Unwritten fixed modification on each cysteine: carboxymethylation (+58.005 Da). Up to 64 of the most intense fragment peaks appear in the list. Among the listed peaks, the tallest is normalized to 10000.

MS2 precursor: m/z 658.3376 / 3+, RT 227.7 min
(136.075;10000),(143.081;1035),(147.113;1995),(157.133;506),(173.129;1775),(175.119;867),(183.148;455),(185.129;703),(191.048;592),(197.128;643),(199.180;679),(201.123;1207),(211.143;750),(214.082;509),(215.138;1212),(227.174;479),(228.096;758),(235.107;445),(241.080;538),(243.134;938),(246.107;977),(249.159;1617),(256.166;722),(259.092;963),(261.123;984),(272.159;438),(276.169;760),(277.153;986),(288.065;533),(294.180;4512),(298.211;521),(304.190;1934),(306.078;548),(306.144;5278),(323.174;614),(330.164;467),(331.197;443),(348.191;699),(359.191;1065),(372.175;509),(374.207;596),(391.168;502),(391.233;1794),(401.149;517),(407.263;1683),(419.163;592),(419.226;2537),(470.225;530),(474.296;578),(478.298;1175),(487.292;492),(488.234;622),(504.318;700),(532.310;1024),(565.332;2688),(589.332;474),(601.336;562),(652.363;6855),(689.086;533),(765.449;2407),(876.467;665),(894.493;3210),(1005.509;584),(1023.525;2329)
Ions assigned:
imm Y	136.075
b2	143.081
y1	147.113
internal AI-CO	157.133
internal SL-CO	173.129
internal AI	185.129
internal LL-CO	199.180
internal SL	201.123
internal LE-CO	215.138
internal LL	227.174
internal SSA-H2O	228.096
internal AY	235.107
internal EE-H2O	241.080
internal LE	243.134
internal SSA	246.107
internal EE	259.092
internal SAI	272.159
y2-H2O	276.169
y2-NH3	277.153
y2	294.180
b3	306.144
internal SLE	330.164
internal AYL	348.191
internal LSSA	359.191
internal LEE	372.175
a4	391.233
y3	407.263
b4	419.226
y4	478.298
a5	504.318
b5	532.310
y5	565.332
b6	589.332
y6	652.363
y7	765.449
y8	894.493
y9-H2O	1005.509
y9	1023.525
Match: AAYLLGCSLEELSSAIFK
Posterior probability: 0.99
Formula: C89H141N19O29S | Matched intensity: 79% | Bonds covered: 14 of 17 | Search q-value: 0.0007 | Neutral mass: 1971.991 Da | Order taken from the database: C7-L9

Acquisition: Species listed for the study: Callithrix jacchus and Mus musculus. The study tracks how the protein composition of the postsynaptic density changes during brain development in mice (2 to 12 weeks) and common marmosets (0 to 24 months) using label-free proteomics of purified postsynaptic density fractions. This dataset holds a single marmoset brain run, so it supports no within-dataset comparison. Sample details: health: normal; time: adult; extract: postsynaptic density fraction. Protease: trypsin. These are HCD spectra acquired on Q Exactive HF-X.